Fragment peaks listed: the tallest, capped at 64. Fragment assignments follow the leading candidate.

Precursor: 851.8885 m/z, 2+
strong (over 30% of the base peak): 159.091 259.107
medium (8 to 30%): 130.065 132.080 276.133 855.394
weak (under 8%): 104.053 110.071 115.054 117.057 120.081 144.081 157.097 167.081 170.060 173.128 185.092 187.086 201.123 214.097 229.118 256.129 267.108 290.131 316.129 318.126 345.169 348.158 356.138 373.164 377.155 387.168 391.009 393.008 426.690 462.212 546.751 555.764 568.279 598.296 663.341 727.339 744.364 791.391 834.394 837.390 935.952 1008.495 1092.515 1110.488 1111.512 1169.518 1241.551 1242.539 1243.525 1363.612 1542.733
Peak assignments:
y2: 276.133
y3: 462.212
y10: 1242.539
b2: 201.123
b3: 348.158
b5: 598.296
b6: 727.339
b7: 855.394
b10^2: 555.764
b11: 1241.551
b6-CH4SO: 663.341
b7-H2O: 837.390
b10-H2O: 1092.515
b10-H2O^2: 546.751
a2: 173.128
int PS-CO: 157.097
int PS-H2O: 167.081
int PS: 185.092
int PSA: 256.129
int HE: 267.108
int MW-CO: 290.131
int MW: 318.126
int WW-CO: 345.169
int WW: 373.164
int PSAM: 387.168
M immonium: 104.053
H immonium: 110.071
W immonium: 159.091
Match: SIM(+15.99)IHEQPSAMWWA - 0.99
Theoretical neutral mass: 1701.7643 Da
Explained intensity: 62%
Bond coverage: 9 of 13
Order not shown by the fragments: S1-I2, P8-A10, W13-A14

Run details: Proteins were subjected to digestion with trypsin. Acquisition was done on Q Exactive. Multiply charged fragments may be listed at their singly charged m/z, since the data were charge-deconvoluted.